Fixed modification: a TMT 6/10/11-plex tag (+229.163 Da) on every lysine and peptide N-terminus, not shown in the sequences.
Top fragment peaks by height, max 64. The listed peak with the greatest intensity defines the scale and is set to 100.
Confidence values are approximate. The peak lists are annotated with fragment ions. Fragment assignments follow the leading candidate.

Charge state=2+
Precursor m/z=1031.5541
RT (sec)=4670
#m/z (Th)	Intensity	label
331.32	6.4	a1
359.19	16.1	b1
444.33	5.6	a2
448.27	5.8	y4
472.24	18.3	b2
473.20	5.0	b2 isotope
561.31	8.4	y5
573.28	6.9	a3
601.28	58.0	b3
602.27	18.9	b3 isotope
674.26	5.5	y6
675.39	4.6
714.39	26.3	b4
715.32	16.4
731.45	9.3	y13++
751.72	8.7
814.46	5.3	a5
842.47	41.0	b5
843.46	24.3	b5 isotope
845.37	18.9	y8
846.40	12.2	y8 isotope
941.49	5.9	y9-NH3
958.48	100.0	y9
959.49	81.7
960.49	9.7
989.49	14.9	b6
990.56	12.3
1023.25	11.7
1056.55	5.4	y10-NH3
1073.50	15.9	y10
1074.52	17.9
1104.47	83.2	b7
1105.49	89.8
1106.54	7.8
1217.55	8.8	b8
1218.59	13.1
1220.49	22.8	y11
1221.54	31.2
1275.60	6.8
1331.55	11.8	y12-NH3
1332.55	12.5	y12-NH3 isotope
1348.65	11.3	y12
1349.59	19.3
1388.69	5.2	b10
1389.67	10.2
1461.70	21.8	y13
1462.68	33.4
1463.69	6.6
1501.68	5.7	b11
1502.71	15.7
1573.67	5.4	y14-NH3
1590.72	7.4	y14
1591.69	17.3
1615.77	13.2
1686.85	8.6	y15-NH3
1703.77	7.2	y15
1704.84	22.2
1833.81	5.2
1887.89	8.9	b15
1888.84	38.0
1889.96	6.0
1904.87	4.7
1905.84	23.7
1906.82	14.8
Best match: ELELQFDLGNLLASDR
How sure: high
Chemical formula: C88[13C]4H149N22[15N]O30; Mass error: -0.4 ppm; Share of listed intensity explained: 55%; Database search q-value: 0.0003; Source protein: Ribosome biogenesis regulatory protein homolog (RRS1, Q15050); Protein positions: 29-44; Species: Homo sapiens; Precursor neutral mass: 2061.094 Da

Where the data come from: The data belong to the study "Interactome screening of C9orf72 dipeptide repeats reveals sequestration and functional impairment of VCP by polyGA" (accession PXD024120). Sample: Homo sapiens. Experimental condition: strain: HEK293T; material: cells; extract: streptavidin pull-down of biotinylated proteins; mixed conditions: BioID2 alone, BioID2-polyGP, -polyGA, -polyPA, -polyGR, -polyPR, pools. The proteins had been digested by trypsin. Fragmentation by CID; spectra measured on Orbitrap Fusion Lumos. Low-resolution MS/MS; allow 0.5 m/z on fragment masses.